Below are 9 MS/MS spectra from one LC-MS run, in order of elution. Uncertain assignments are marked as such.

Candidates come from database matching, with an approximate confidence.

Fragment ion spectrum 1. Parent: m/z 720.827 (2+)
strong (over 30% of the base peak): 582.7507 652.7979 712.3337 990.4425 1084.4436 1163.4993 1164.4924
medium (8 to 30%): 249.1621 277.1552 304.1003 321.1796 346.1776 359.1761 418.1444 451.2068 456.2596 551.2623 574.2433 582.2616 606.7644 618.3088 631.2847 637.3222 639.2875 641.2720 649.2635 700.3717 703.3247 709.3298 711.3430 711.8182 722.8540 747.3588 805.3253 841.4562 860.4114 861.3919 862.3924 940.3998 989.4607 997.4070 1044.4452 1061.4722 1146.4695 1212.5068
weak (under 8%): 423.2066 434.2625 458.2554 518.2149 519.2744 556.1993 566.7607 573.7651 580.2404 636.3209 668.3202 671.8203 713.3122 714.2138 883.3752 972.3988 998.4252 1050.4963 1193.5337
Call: YIC(pam)ENQ(-nh3)DSISSK
Posterior probability: 0.45
Other candidates: YIC(pam)EN(-nh3)QDSISSK, probability 0.30
Peak annotations for the first candidate:
ion	m/z
a2	249.1621
b2	277.1552
int(C(pam)E)	304.1003
y3	321.1796
int(C(pam)EN)	418.1444
a3	423.2066
y4	434.2625
b3	451.2068
y10-NH3++	574.2433
b4	580.2404
y10++	582.7507
y6-H2O	618.3088
y6	636.3209
y11++	639.2875
prec-H2O++	711.8182
y7	747.3588
b6	805.3253
y8	861.3919
y9	990.4425
y10-H2O	1146.4695
y10	1164.4924

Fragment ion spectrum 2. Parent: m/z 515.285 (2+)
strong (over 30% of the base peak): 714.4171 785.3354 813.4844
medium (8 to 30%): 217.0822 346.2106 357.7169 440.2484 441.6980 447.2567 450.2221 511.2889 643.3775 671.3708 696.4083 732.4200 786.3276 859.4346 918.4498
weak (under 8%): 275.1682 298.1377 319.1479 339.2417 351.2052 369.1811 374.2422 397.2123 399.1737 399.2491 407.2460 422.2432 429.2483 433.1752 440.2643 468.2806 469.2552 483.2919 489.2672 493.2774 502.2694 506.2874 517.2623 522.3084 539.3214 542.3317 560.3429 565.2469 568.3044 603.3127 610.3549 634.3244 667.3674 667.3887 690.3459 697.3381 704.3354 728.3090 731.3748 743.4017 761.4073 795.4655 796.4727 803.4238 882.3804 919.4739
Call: SEVAT(-h2o)LTAAGK
Posterior probability: 0.85
Other candidates: none in contention
Peak annotations:
ion	m/z
b2	217.0822
y3	275.1682
b3-H2O	298.1377
y4	346.2106
b4-H2O	369.1811
y9++	407.2460
y5-H2O	429.2483
y5	447.2567
y6-H2O	542.3317
y6	560.3429
y7	643.3775
y8-H2O	696.4083
y8	714.4171
y9-H2O	795.4655
y9	813.4844

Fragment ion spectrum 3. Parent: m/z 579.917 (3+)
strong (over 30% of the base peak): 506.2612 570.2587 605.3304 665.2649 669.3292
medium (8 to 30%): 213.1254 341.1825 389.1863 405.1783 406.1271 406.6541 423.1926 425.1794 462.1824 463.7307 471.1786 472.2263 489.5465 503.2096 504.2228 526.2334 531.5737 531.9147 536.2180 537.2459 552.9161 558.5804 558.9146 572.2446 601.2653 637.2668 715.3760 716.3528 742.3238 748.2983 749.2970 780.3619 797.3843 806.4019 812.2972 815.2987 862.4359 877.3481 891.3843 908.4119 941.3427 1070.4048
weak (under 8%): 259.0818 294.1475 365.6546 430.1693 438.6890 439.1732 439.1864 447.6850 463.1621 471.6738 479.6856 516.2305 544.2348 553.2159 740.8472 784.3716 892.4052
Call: KMEM(diox)EMEQVFEM(ox)K
Posterior probability: 0.50
Other candidates: KMEMEM(diox)EQVFEM(ox)K, probability 0.40
Peak annotations for the first candidate:
ion	m/z
y2	294.1475
b3	389.1863
y3-H2O	405.1783
b6++	406.6541
y3	423.1926
b7++	471.1786
y4-CH4SO	506.2612
prec-CH4SO+++	558.5804
prec-CH4SO+++ isotope	558.9146
y4	570.2587
y5-CH4SO	605.3304
y5	669.3292
y6-NH3	780.3619
y6	797.3843
b6	812.2972
y7-CH4SO	862.4359
y7-H2O	908.4119
b7	941.3427

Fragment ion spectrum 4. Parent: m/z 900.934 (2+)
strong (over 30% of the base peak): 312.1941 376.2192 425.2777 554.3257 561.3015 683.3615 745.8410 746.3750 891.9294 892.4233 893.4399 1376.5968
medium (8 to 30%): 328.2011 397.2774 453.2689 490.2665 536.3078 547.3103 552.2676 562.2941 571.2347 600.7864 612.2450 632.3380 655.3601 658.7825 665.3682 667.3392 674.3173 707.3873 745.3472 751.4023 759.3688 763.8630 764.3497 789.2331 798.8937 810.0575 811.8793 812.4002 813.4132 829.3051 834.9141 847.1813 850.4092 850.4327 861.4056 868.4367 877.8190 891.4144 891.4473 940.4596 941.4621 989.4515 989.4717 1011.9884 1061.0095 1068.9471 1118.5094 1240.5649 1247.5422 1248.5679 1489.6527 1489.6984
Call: TPIIEEEQN(deam)NAANTQK
Posterior probability: 0.95
Other candidates: none in contention
Peak annotations:
ion	m/z
b3	312.1941
y3	376.2192
b4	425.2777
int(PIIE)	453.2689
y4	490.2665
b5-H2O	536.3078
b5	554.3257
y5	561.3015
y6	632.3380
b6	683.3615
y13++	745.3472
y7	746.3750
b7	812.4002
y15++	850.4092
y8	861.4056
prec-H2O++	891.9294
prec-NH3++	892.4233
b8	940.4596
y9	989.4717
y10	1118.5094
b11	1240.5649
y11	1247.5422
y12	1376.5968
y13	1489.6984

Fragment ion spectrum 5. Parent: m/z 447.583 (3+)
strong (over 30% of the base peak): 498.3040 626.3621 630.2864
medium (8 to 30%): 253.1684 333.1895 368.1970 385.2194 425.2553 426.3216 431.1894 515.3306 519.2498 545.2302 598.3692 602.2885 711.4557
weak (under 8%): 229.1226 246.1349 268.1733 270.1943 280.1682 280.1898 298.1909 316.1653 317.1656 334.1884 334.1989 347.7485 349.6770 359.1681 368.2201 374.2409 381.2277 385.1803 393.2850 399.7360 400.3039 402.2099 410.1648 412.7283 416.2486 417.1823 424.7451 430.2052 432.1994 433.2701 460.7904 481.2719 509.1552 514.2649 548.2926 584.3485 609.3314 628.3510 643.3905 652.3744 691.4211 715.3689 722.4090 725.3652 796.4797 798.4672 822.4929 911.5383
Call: LRLDQLTAN(-nh3)SAR
Posterior probability: 0.75
Other candidates: none in contention
Peak annotations:
ion	m/z
b2-NH3	253.1684
b2	270.1943
y3-NH3	316.1653
y3	333.1895
y7-NH3++	349.6770
int(RLD)	385.2194
y4	430.2052
b4-NH3	481.2719
b4	498.3040
b10++	548.2926
a5	598.3692
y6	602.2885
b5-NH3	609.3314
b5	626.3621
y7	715.3689
b7-H2O	822.4929
b8	911.5383

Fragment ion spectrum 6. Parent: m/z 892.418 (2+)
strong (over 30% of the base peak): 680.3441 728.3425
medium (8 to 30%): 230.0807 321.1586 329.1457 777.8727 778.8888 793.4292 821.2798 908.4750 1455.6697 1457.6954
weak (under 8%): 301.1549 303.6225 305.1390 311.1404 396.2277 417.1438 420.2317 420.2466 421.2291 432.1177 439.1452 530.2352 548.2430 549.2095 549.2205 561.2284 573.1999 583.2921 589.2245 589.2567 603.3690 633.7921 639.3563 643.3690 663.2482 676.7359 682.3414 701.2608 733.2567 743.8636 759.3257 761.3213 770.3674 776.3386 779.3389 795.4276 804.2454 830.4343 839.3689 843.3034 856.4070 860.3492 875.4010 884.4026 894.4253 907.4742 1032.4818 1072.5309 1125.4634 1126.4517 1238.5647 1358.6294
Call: NDVPC(pam)NYNLPYVC(pam)K
Posterior probability: 0.99
Other candidates: none in contention
Peak annotations:
ion	m/z
b2	230.0807
a3	301.1549
b3-H2O	311.1404
y2	321.1586
b3	329.1457
y3	420.2317
int(PC(pam)NY)	549.2095
y4	583.2921
y5	680.3441
y11++	728.3425
int(PC(pam)NYNL)	776.3386
y12++	777.8727
y6	793.4292
y7	907.4742
y10	1358.6294
y11	1455.6697

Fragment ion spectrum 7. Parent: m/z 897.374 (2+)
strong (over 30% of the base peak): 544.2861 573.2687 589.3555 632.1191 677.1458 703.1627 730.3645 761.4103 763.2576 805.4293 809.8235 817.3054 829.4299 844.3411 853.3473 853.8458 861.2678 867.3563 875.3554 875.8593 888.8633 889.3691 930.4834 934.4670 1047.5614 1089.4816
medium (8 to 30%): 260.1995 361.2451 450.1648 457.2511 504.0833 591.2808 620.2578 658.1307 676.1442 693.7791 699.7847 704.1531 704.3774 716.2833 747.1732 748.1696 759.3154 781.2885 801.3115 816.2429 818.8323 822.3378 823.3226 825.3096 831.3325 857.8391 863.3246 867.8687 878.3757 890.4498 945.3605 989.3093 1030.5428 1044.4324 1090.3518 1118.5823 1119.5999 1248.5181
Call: NYTDEAIETDDLTIK, carrying an iron(III) ion in place of three protons (+52.911 Da) at an undetermined site
Posterior probability: 0.90
Other candidates: none in contention
Peak annotations:
ion	m/z
y2	260.1995
y3	361.2451
y5	589.3555
b5-H2O	658.1307
b5	676.1442
y12-NH3++	699.7847
y6	704.3774
b6	747.1732
y7	805.4293
y14-H2O++	831.3325
prec-NH3++	888.8633
prec-NH3++ isotope	889.3691
y8	934.4670
b8	989.3093
y9-NH3	1030.5428
y9	1047.5614
b9	1090.3518
y10	1118.5823

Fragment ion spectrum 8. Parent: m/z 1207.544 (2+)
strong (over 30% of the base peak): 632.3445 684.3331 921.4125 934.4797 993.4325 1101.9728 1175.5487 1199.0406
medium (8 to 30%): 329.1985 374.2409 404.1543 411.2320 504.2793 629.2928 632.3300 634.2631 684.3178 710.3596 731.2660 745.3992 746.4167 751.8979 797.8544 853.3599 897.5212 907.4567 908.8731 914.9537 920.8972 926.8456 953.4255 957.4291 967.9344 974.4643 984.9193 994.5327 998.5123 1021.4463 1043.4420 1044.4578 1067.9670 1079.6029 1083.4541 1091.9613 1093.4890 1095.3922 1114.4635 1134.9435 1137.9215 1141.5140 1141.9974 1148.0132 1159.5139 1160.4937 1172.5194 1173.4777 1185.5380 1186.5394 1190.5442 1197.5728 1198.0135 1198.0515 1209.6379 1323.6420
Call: IVDTPC(pam)N(deam)EM(ox)NTDTFLEEINK
Posterior probability: 0.60
Other candidates: none in contention
Peak annotations:
ion	m/z
y3	374.2409
b4-H2O	411.2320
y5	632.3300
y6	745.3992
y16-NH3++	984.9193
y16++	993.4325
y19-H2O++	1141.9974
prec-CH4SO++	1175.5487
prec-NH3++	1199.0406
y11	1323.6420

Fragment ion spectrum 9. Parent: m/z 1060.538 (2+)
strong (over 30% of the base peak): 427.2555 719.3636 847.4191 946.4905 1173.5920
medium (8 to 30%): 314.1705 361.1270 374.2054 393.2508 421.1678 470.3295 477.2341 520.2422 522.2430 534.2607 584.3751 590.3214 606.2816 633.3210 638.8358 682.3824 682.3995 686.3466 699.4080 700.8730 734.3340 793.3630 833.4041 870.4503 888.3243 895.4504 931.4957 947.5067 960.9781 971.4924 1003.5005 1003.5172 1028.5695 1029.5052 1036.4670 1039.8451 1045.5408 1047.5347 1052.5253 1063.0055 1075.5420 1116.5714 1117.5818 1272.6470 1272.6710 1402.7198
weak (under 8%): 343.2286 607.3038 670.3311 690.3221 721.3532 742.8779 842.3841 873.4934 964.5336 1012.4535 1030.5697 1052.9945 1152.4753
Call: AIEIYEQVGANTMDNPLLK selected as M+1
Posterior probability: 0.90
Other candidates: none in contention
Peak annotations:
ion	m/z
b3	314.1705
b4	427.2555
y4	470.3295
int(YEQV)	520.2422
int(IYEQ)	534.2607
y5	584.3751
b5	590.3214
y6-NH3	682.3824
y6	699.4080
y13++	700.8730
b6	719.3636
b7	847.4191
y8	931.4957
b8	946.4905
b9	1003.5172
y9	1045.5408
y10	1116.5714
y10 isotope	1117.5818
y11	1173.5920
y12	1272.6710

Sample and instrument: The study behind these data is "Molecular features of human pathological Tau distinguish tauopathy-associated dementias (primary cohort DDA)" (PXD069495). Source organism: Homo sapiens. Recorded for this sample: material: cerebral cortex; clinical group: Alzheimer disease; extract: sarkosyl-insoluble fraction. Proteins were subjected to digestion with trypsin. Tandem mass spectra were obtained on timsTOF Pro.